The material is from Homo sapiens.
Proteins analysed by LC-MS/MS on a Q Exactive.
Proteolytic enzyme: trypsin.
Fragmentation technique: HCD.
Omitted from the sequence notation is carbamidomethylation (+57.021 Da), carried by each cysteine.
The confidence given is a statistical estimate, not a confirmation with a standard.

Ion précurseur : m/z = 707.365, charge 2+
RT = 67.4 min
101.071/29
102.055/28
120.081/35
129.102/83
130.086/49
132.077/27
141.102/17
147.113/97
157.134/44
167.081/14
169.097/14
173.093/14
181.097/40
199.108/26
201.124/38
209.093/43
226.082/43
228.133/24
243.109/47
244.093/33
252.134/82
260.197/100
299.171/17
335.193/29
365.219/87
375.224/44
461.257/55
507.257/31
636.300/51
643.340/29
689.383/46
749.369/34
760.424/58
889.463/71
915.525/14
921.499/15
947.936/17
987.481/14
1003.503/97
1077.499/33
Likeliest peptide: EPALNEANLSN[+0.9840]LK
Chance of being right: 95%
Modifications: deamidation on N11
Molecular formula: C60H100N16O23
Theoretical neutral mass: 1412.7147 Da
Measured neutral mass: 1412.715 Da
Order not shown by the fragments: E1-L4, N8-S10
Annotated peaks:
101.071/29 "n/a"
102.055/28 "a1"
120.081/35 "n/a"
129.102/83 "y1-18"
130.086/49 "y1-17"
132.077/27 "n/a"
141.102/17 "PA-28 internal"
147.113/97 "y1"
157.134/44 "n/a"
167.081/14 "n/a"
169.097/14 "PA internal"
173.093/14 "n/a"
181.097/40 "n/a"
199.108/26 "a2"
201.124/38 "LS internal"
209.093/43 "b2-18"
226.082/43 "NE-18 internal"
228.133/24 "LN internal"
243.109/47 "n/a"
244.093/33 "NE internal"
252.134/82 "n/a"
260.197/100 "y2"
299.171/17 "ALN internal"
335.193/29 "n/a"
365.219/87 "n/a"
375.224/44 "y3"
461.257/55 "n/a"
507.257/31 "b5-18"
636.300/51 "b6-18"
643.340/29 "n/a"
689.383/46 "y6"
749.369/34 "n/a"
760.424/58 "y7"
889.463/71 "y8"
915.525/14 "n/a"
921.499/15 "n/a"
947.936/17 "n/a"
987.481/14 "n/a"
1003.503/97 "y9"
1077.499/33 "n/a"